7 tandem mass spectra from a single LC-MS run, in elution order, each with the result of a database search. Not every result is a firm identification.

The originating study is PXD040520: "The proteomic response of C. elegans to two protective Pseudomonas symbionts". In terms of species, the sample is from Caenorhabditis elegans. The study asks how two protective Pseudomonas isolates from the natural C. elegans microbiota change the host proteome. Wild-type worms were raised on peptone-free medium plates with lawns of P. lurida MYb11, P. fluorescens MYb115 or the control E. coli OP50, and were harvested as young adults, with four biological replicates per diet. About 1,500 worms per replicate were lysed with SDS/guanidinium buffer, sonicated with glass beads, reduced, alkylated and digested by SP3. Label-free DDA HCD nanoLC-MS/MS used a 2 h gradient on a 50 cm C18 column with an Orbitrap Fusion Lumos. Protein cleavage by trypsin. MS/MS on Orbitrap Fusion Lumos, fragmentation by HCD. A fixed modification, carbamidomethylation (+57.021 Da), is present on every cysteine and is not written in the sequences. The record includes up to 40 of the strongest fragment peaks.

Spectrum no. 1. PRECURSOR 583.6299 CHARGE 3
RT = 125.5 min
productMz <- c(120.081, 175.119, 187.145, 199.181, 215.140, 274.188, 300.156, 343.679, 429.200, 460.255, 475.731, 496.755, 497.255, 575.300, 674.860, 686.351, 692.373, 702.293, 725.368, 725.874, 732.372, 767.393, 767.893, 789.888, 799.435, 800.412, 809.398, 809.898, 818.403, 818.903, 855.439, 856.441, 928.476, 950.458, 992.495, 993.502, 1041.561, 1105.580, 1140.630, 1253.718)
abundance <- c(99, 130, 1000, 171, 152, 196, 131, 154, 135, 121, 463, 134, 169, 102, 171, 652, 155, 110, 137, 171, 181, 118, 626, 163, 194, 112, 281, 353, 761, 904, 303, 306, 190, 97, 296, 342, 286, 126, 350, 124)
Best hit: no confident match

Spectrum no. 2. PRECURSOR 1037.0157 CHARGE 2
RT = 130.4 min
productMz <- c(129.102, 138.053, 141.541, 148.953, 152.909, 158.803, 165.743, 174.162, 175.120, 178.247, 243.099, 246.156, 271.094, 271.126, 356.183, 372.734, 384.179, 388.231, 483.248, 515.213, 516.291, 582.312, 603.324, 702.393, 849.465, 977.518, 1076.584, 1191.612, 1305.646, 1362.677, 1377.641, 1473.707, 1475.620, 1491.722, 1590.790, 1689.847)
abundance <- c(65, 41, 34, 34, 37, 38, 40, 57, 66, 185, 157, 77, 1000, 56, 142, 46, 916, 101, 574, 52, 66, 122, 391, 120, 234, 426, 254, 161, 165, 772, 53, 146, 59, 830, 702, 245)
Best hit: (+26.02)-DEIVVEGNDVQFVSQAAAR [probable, 85%]; anything else [unlikely, 15%]
Order not shown by the fragments: D1-E2
Marked peaks: b2 = 271.094, b3 = 384.179, y14 = 1491.722, y13 = 1362.677, y15 = 1590.790, b4 = 483.248, y9 = 977.518, y6 = 603.324, y10 = 1076.584, y16 = 1689.847, y8 = 849.465, y12 = 1305.646, y11 = 1191.612, a2 = 243.099, y14-H2O = 1473.707, a3 = 356.183, b5 = 582.312, y7 = 702.393, y4 = 388.231, y2 = 246.156, y1 = 175.120, y5 = 516.291

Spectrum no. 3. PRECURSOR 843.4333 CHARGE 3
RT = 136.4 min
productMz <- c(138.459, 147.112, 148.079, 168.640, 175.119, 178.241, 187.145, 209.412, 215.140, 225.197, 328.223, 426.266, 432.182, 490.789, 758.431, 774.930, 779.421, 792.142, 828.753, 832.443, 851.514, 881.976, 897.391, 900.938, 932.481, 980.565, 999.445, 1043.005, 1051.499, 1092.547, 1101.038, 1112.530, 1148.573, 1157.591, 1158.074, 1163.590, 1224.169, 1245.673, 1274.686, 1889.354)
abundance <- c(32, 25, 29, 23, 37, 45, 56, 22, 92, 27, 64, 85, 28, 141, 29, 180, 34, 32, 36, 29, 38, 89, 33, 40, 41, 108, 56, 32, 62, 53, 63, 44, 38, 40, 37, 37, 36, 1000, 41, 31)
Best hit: TILVWDVDSVAPVDEGPIGRPVR plus a calcium ion in place of two protons (+37.947 Da), site not determined [possible, 40%]; anything else [possible, 60%]
Marked peaks: y15++ = 774.930, y9++ = 490.789, y9 = 980.565, b2 = 215.140, y17++ = 881.976, y8++ = 426.266, b3 = 328.223, y20++ = 1101.038, y19++ = 1051.499, a2 = 187.145, y12-NH3 = 1274.686, y21++ = 1157.591, y21-H2O++ = 1148.573, y8 = 851.514, y1 = 175.119, y19-NH3++ = 1043.005, y16++ = 832.443

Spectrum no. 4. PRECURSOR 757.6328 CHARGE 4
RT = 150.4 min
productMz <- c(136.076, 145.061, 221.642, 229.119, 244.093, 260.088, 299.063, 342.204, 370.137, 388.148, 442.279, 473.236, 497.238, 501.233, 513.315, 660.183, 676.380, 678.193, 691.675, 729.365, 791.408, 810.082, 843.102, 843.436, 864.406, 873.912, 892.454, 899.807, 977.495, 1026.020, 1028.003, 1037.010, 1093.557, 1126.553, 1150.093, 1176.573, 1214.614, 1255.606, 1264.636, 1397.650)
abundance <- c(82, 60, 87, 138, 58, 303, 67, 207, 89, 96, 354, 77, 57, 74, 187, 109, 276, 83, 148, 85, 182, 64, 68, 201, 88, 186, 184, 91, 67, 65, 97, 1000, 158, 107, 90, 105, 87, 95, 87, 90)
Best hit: SGDAGIVELIPTKPLCVESFTDYAPLGR + a sodium ion in place of a proton (+21.982 Da) (site open) [probable, 90%]
Marked peaks: y18++ = 1037.010, y4 = 442.279, b3 = 260.088, y6 = 676.380, internal-IVE = 342.204, y22+++ M+1 = 843.436, y5 = 513.315, y15++ = 873.912, y8 = 892.454, y7 = 791.408, y19++ = 1093.557, y18+++ = 691.675, internal-VE = 229.119, y10 = 1126.553, b22++ = 1176.573, y18-H2O++ = 1028.003, b5 = 388.148, y24+++ = 899.807, y20++ = 1150.093, b5-H2O = 370.137, y4++ = 221.642, y21++ = 1214.614, y19+++ = 729.365, imm Y = 136.076, a6 = 473.236, b6 = 501.233, y22+++ = 843.102, y21+++ = 810.082, b2 = 145.061, internal-GDA = 244.093

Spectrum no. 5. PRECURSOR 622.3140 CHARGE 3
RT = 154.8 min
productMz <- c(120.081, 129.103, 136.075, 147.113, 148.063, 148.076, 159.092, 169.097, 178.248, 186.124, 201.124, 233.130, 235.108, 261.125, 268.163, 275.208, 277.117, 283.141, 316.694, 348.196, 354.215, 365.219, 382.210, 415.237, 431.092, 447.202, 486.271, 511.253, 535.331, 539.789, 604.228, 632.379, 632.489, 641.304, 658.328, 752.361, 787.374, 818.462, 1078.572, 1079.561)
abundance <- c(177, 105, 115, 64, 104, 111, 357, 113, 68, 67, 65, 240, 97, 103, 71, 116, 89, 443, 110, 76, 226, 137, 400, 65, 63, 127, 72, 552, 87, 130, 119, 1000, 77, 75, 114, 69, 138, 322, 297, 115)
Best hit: (+26.02)-AANVEFEPYWPGLFAK [probable, 90%]
Order not shown by the fragments: A1-A2, P8-Y9, G12-L13, F14-A15
Marked peaks: y6 = 632.379, b5 = 511.253, b3 = 283.141, b4 = 382.210, imm W = 159.092, y7 = 818.462, y9 = 1078.572, internal-PY-CO = 233.130, a4 = 354.215, imm F = 120.081, b7 = 787.374, y3 = 365.219, y9++ = 539.789, internal-PYW = 447.202, imm Y = 136.075, b6 = 658.328, b2 = 169.097, y6++ = 316.694, y1-H2O = 129.103, internal-PY = 261.125, y5 = 535.331, y3-NH3 = 348.196, b6-NH3 = 641.304, internal-PGLFA = 486.271, y5++ = 268.163, y2-NH3 = 201.124, internal-PGLF = 415.237, y1 = 147.113

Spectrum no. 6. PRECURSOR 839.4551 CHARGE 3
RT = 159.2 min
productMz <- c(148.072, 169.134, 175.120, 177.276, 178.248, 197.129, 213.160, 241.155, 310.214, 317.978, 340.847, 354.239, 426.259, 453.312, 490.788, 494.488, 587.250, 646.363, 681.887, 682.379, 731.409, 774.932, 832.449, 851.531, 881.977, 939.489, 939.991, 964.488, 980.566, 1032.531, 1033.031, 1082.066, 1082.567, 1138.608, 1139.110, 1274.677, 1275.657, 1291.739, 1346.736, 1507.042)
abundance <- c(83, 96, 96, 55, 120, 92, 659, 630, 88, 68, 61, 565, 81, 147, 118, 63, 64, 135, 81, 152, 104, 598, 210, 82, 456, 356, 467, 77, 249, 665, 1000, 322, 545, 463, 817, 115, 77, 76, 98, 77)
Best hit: (+26.02)-TILVWDVDSVAPVDEGPIGRPVR [likely, 70%]; anything else [unlikely, 30%]
Marked peaks: y19++ M+1 = 1033.031, y21++ M+1 = 1139.110, y19++ = 1032.531, a2 = 213.160, b2 = 241.155, y15++ = 774.932, b3 = 354.239, y20++ M+1 = 1082.567, y18++ M+1 = 939.991, y21++ = 1138.608, y17++ = 881.977, y18++ = 939.489, y20++ = 1082.066, y9 = 980.566, y16++ = 832.449, b4 = 453.312, y12++ = 646.363, y9++ = 490.788, y12-NH3 = 1274.677, y14++ = 731.409, internal-PV-CO = 169.134, y1 = 175.120, internal-PV = 197.129, y8 = 851.531, y8++ = 426.259, y13++ = 681.887

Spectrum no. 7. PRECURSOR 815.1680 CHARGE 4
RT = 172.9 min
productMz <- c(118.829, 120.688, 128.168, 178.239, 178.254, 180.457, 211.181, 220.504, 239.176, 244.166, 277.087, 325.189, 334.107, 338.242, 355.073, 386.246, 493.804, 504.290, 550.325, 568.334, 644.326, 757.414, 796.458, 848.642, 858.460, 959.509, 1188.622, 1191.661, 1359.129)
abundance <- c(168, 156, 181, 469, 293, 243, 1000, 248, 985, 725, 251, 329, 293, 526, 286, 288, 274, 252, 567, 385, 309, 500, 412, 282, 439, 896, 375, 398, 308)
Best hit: (+26.02)-VIVTEIDPINALQAAM(+15.99)EGYEVTTLEEAAPK [possible, 40%]; anything else [possible, 60%]
Marked peaks: a2 = 211.181, b2 = 239.176, y9 = 959.509, y2 = 244.166, b5-H2O = 550.325, b3 = 338.242, y7 = 757.414, y8 = 858.460, b7 = 796.458, b11 = 1191.661, b5 = 568.334, internal-PIN = 325.189, y6 = 644.326, internal-M(+15.99)EG = 334.107, y4 = 386.246, internal-M(+15.99)E = 277.087